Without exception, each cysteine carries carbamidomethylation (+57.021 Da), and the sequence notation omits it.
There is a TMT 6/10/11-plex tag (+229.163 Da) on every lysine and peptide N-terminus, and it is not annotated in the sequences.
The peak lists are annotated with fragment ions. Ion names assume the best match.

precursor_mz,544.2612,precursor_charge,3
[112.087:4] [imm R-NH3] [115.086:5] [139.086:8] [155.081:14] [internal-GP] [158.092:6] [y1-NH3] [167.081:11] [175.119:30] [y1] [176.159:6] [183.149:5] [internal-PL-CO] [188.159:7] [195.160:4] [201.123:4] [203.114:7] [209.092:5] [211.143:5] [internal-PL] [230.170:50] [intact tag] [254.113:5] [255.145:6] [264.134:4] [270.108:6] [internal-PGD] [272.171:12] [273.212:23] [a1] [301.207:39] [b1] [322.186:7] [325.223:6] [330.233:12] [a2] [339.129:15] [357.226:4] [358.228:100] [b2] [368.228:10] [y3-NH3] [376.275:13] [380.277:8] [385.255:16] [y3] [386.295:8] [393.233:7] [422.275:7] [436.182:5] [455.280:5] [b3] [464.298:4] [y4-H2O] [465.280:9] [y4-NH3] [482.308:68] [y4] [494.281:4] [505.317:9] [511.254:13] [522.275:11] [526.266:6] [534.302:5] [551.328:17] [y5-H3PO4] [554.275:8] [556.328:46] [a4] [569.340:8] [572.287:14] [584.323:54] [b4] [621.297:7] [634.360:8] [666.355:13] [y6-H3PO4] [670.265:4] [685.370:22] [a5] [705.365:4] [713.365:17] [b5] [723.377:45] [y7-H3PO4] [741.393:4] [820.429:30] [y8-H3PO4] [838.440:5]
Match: AGPEEPGDS[Phospho]PPLR
Probability: 98%
Calculated monoisotopic mass: 1629.7603 Da; Mass error: +0.9 ppm; Bonds covered: 8 of 12; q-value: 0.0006; Species: Homo sapiens; Order taken from the database: P6-S9, P11-L12

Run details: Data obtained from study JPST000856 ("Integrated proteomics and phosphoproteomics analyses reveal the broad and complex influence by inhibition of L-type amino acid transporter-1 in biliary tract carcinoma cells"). Sample: Homo sapiens. Experimental condition: strain: KKU-100; material: biliary tract cancer cells; extract: IMAC phosphopeptide enrichment. Digestion of the proteins employed trypsin. The mass spectrometer was Q Exactive.